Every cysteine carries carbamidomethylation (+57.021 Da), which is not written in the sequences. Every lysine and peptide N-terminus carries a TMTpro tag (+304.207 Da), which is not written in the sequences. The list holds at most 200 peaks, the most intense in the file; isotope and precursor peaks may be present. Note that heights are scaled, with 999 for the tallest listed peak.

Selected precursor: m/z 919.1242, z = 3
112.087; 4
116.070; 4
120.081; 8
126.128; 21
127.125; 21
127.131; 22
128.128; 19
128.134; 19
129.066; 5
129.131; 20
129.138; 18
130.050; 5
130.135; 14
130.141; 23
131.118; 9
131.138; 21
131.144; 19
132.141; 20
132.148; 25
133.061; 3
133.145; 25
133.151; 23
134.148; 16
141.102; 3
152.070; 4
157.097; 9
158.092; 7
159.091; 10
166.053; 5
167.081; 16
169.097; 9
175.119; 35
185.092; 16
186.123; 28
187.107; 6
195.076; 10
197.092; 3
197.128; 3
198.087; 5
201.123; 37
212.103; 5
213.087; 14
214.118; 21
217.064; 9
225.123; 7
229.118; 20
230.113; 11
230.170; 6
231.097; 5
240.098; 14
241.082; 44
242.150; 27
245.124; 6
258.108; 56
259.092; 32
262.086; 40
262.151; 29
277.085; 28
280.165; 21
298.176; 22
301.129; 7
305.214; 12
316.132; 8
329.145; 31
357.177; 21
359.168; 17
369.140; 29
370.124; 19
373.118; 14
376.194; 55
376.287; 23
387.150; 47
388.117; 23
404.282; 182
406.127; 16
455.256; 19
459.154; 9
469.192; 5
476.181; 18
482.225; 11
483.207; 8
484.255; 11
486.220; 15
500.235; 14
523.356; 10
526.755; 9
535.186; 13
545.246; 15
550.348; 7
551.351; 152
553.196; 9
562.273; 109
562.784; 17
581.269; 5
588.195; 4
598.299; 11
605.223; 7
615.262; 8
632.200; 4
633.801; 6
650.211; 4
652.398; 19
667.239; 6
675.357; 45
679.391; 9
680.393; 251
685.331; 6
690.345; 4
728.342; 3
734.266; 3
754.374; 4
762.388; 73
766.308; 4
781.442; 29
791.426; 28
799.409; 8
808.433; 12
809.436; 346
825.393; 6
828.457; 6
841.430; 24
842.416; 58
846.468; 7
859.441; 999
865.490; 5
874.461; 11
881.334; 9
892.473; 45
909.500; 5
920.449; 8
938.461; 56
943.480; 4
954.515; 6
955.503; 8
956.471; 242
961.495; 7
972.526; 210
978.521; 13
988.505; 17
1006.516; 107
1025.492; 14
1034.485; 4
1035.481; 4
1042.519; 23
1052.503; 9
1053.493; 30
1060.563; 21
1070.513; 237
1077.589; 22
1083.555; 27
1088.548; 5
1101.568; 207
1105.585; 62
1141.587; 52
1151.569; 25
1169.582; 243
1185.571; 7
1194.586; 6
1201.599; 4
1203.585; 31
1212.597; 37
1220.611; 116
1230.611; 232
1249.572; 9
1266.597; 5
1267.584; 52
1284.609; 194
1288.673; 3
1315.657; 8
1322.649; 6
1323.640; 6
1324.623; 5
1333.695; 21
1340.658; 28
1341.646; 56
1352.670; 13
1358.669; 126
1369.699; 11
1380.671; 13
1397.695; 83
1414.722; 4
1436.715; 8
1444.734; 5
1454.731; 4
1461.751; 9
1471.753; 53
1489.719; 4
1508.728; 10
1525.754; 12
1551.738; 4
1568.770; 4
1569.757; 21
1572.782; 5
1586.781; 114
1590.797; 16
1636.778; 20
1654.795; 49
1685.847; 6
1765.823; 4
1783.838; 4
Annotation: 112.087 (imm R-NH3), 120.081 (imm F), 126.128 (tag reporter), 127.125 (tag reporter), 127.131 (tag reporter), 128.128 (tag reporter), 128.134 (tag reporter), 129.131 (tag reporter), 129.138 (tag reporter), 130.135 (tag reporter), 130.141 (tag reporter), 131.138 (tag reporter), 131.144 (tag reporter), 132.141 (tag reporter), 132.148 (tag reporter), 133.145 (tag reporter), 133.151 (tag reporter), 134.148 (tag reporter), 157.097 (internal PS-CO), 158.092 (y1-NH3), 159.091 (imm W), 167.081 (internal PS-H2O), 175.119 (y1), 185.092 (internal PS), 186.123 (internal NV-CO), 201.123 (internal SL), 214.118 (internal NV), 229.118 (internal DL), 230.113 (internal QE-CO), 231.097 (internal EE-CO), 240.098 (internal QE-H2O), 241.082 (internal EE-H2O), 242.150 (internal LQ), 245.124 (y2-NH3), 258.108 (internal QE), 259.092 (internal EE), 262.086 (internal M[Oxidation]N), 262.151 (y2), 277.085 (internal EM[Oxidation]), 280.165 (internal LPS-H2O), 298.176 (internal LPS), 301.129 (internal WN), 305.214 (cleaved tag), 329.145 (internal NVD), 357.177 (internal DLQ), 359.168 (y3-NH3), 369.140 (internal QEE-H2O), 376.194 (y3), 376.287 (a1), 387.150 (internal QEE), 388.117 (internal EEM[Oxidation]-H2O), 404.282 (b1), 406.127 (internal EEM[Oxidation]), 476.181 (internal M[Oxidation]NVD), 484.255 (internal PSLW), 486.220 (internal DLQE), 500.235 (internal LQEE), 523.356 (a2), 545.246 (y4-NH3), 551.351 (b2), 553.196 (internal FEEM[Oxidation]), 562.273 (y4), 598.299 (internal PSLWN), 652.398 (a3), 675.357 (y5), 680.393 (b3), 685.331 (internal PSLWNS), 762.388 (y6), 781.442 (a4), 791.426 (b4-H2O), 809.436 (b4), 841.430 (y7-H2O), 842.416 (y7-NH3), 859.441 (y7), 892.473 (b5-CH4SO), 938.461 (b5-H2O), 954.515 (y8-H2O), 955.503 (y8-NH3), 956.471 (b5), 972.526 (y8), 1006.516 (b6-CH4SO), 1042.519 (a6), 1052.503 (b6-H2O), 1053.493 (b6-NH3), 1070.513 (b6), 1083.555 (y9-H2O), 1101.568 (y9), 1105.585 (b7-CH4SO), 1141.587 (a7), 1151.569 (b7-H2O), 1169.582 (b7), 1212.597 (y10-H2O), 1220.611 (b8-CH4SO), 1230.611 (y10), 1266.597 (b8-H2O), 1267.584 (b8-NH3), 1284.609 (b8), 1333.695 (b9-CH4SO), 1340.658 (y11-H2O), 1341.646 (y11-NH3), 1358.669 (y11), 1369.699 (a9), 1380.671 (b9-NH3), 1397.695 (b9), 1454.731 (y12-NH3), 1461.751 (b10-CH4SO), 1471.753 (y12), 1508.728 (b10-NH3), 1525.754 (b10), 1568.770 (y13-H2O), 1569.757 (y13-NH3), 1586.781 (y13), 1590.797 (b11-CH4SO), 1636.778 (b11-H2O), 1654.795 (b11), 1685.847 (y14), 1765.823 (b12-H2O), 1783.838 (b12)
ID: VFEEM[Oxidation]NVDLQEELPSLWNSR
Estimated probability: 0.99
Elemental formula: C115[13C]7H188N28[15N]2O40S; Explained intensity: 91%; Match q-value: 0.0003; Precursor neutral mass: 2754.351 Da

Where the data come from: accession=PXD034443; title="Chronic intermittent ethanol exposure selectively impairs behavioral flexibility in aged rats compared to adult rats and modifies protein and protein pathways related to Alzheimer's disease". The sample was sourced from Rattus norvegicus. The sample: material: hippocampus; time: young adult (8 weeks old at start); tmt mix: ethanol gavage and water gavage rats; fraction: 19. Enzyme: trypsin. The instrument was Q Exactive HF.